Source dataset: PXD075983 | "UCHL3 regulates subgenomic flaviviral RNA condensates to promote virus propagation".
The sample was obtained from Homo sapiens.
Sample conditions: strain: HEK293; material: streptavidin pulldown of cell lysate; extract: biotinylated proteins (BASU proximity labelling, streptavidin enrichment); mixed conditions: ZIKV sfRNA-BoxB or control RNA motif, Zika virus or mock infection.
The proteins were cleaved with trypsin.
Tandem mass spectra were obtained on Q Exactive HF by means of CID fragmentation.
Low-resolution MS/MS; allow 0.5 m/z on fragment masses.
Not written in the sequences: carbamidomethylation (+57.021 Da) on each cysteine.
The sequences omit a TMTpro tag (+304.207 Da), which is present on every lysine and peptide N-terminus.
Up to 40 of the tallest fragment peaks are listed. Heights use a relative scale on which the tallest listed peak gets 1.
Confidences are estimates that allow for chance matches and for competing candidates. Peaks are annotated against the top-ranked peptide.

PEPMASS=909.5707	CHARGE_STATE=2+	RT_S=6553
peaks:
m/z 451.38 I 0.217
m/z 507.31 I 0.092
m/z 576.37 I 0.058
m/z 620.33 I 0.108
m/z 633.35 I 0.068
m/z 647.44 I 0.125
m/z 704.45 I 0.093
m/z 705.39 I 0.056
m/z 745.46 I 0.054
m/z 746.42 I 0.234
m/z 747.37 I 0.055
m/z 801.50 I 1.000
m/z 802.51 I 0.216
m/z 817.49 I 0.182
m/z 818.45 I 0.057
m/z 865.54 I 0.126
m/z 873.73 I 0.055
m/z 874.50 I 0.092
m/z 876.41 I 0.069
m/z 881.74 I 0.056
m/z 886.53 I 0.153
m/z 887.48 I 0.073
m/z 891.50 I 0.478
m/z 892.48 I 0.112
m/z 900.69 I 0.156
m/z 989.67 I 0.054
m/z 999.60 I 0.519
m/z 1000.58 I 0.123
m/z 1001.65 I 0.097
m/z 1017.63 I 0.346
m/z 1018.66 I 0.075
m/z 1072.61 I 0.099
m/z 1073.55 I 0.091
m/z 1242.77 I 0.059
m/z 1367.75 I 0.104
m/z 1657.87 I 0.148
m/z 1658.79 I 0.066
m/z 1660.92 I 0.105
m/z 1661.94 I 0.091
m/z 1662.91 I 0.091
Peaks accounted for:
451.38  y1 +K
647.44  y3 +PV
704.45  y4 +G
801.50  y5 +P
1001.65  y7 +SL
1072.61  y8 +A
1242.77  y10 +GL
576.37  b3 +TGL
633.35  b4 +G
746.42  b5 +L
817.49  b6 +A
1017.63  b8 +SL
1367.75  b12
886.53  b7-H2O
999.60  b8-H2O
989.67  a8
900.69  parent-H2O++
705.39  y4 iso1
747.37  b5 iso1
802.51  y5 iso1
818.45  b6 iso1
887.48  b7-H2O iso1
1000.58  b8-H2O iso1
1018.66  b8 iso1
Peptide: TGLGLASLPGPVK
ID confidence: 0.99
Calculated mass: 1817.1272 Da
Mass error: -0.2 ppm
Intensity explained: 70%
Bond coverage: 8 of 12